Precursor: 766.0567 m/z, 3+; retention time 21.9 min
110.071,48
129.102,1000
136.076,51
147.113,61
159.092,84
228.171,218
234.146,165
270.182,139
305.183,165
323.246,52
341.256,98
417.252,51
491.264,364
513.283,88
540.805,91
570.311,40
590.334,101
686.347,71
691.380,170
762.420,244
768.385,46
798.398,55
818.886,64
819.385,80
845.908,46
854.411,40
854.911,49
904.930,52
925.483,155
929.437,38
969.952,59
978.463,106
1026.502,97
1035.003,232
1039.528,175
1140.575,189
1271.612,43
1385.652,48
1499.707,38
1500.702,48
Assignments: 147.113 = y1, 234.146 = y2, 305.183 = y3, 491.264 = y4, 590.334 = y5, 691.380 = y6, 762.420 = y7, 925.483 = y8, 1039.528 = y9, 1140.575 = y10, 1271.612 = y11, 1385.652 = y12, 1499.707 = y13, 818.886 = y14(2+), 854.411 = y15(2+), 904.930 = y16(2+), 978.463 = y17(2+), 1035.003 = y18(2+), 228.171 = b2, 341.256 = b3, 513.283 = b9(2+), 686.347 = b12(2+), 129.102 = y1-18, 969.952 = y17-17(2+), 323.246 = b3-18, 110.071 = Imm-H, 136.076 = Imm-Y, 159.092 = Imm-W, 819.385 = y14(2+) M+1, 854.911 = y15(2+) M+1, 1500.702 = y13 M+1
Interpretation: VKLFTAHNNMTNYATVWASK, probability 0.99
Modified residues: none
Elemental formula: C104H158N28O29S
Theoretical neutral mass: 2295.1470 Da
Precursor error: +0.5 ppm
Share of listed intensity explained: 88%
Backbone bonds with an ion: 18 of 19
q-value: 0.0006
Protein: ATP-dependent RNA helicase A (DHX9, Q08211)
Precursor neutral mass: 2295.148 Da

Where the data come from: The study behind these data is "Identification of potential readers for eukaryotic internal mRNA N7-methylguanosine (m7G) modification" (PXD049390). Sample origin: Homo sapiens. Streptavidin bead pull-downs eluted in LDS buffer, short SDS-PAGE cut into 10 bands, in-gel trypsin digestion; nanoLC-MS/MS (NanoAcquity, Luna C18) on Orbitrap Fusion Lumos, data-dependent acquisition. Sample details: strain: HepG2; material: cell lysate; extract: biotinylated RNA probe streptavidin pull-down; fraction: gel band 02. Proteins were cut into peptides with trypsin. Instrument = Orbitrap Fusion Lumos.